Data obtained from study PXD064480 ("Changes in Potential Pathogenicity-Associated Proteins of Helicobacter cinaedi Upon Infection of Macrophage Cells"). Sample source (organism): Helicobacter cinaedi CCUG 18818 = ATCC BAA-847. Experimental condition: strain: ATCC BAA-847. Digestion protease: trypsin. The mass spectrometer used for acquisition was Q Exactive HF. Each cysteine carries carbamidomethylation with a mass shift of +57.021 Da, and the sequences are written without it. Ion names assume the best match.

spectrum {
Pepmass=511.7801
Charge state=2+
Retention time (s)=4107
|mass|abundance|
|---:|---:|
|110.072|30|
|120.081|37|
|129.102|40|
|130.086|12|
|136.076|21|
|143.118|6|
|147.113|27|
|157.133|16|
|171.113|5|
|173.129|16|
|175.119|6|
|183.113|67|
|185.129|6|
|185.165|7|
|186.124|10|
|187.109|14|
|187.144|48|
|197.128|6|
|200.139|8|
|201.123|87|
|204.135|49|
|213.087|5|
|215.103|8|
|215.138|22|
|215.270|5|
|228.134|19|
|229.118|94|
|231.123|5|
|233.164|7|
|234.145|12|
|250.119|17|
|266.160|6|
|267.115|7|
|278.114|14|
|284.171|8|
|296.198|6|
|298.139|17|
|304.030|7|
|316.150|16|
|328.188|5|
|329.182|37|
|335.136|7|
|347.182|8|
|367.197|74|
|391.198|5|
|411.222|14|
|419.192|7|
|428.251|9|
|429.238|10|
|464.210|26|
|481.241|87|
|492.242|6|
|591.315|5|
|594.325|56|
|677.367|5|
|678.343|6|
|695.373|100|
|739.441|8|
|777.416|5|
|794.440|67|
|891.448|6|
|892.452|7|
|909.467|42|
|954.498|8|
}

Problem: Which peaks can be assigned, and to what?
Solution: 147.113: y1, 204.135: y2, 367.197: y3, 481.241: y4, 594.325: y5, 695.373: y6, 794.440: y7, 909.467: y8, 229.118: b2, 328.188: b3, 429.238: b4, 129.102: y1-H2O, 130.086: y1-NH3, 186.124: y2-H2O, 187.109: y2-NH3, 464.210: y4-NH3, 677.367: y6-H2O, 678.343: y6-NH3, 777.416: y7-NH3, 411.222: b4-H2O, 201.123: a2, 187.144: internal-TI-CO, 197.128: internal-TI-H2O, 200.139: internal-IN-CO, 215.103: internal-DV, 215.138: internal-TI, 228.134: internal-IN, 250.119: internal-NY-CO, 278.114: internal-NY, 298.139: internal-DVT-H2O, 316.150: internal-DVT, 329.182: internal-TIN, 335.136: internal-NYG, 391.198: internal-INY, 428.251: internal-VTIN, 492.242: internal-TINY, 136.076: Y immonium

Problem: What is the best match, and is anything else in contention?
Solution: LDVTINYGK
Estimated probability: 0.99

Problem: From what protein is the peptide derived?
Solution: Tetratricopeptide repeat protein (HCCG_01003, A0ABN0BA97), residues 17 to 25.

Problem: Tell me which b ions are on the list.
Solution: b2, b3 and b4.

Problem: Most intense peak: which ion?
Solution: At m/z 695.373: y6, corresponding to the last 6 residues (TINYGK), charge 1+.

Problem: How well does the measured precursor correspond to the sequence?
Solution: The calculated m/z is 511.7795, so the error is +1.2 ppm.